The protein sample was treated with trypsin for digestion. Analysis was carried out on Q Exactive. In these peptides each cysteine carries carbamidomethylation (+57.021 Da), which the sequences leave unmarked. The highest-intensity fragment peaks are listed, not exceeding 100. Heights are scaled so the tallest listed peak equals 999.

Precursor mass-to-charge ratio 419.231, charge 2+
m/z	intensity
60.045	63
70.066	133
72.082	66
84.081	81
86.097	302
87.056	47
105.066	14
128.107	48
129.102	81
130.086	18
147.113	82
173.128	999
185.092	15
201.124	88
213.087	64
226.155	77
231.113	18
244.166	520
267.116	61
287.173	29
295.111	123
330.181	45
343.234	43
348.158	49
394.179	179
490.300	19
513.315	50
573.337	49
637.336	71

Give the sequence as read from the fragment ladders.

From precursor m/z 419.231 and charge 2+, the neutral mass comes to 836.447 Da.

y series, C-terminal residue first, counted from water plus a proton (19.018):
y1 147.113: +128.095 = K
y2 244.166: +97.053 = P
y3 343.234: +99.068 = V
y4 490.300: +147.066 = F
y5 637.336: +147.036 = M(+15.99)
Going from the last y ion to the whole peptide (MH+): 200.12 = a mass that would fit L/I + S, or T + V

b series, N-terminal end first, starting from the mass of a proton (1.007):
b2 201.124: +200.117 = a mass that would fit L/I + S, or T + V
b3 348.158: +147.034 = M(+15.99)

Result: (200.117 Da)M[Oxidation]FVPK, incomplete where a mass is shown.

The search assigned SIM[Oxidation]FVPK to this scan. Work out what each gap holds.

200.117 = SI (calculated 200.116)
Whole peptide: calculated 836.447 Da, measured 836.447.

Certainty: near certain
Identified fragments: a1 (60.045); Imm-P (70.066); Imm-V (72.082); Imm-K-NH3 (84.081); Imm-L/I (86.097); y1-H2O (129.102); y1-NH3 (130.086); y1 (147.113); a2 (173.128); b2 (201.124); y2-H2O (226.155); y2 (244.166); internal-M[Oxidation]F-CO (267.116); internal-M[Oxidation]F (295.111); y3 (343.234); b3 (348.158); internal-M[Oxidation]FV (394.179); y4 (490.300); y5-CH4SO (573.337); y5 (637.336)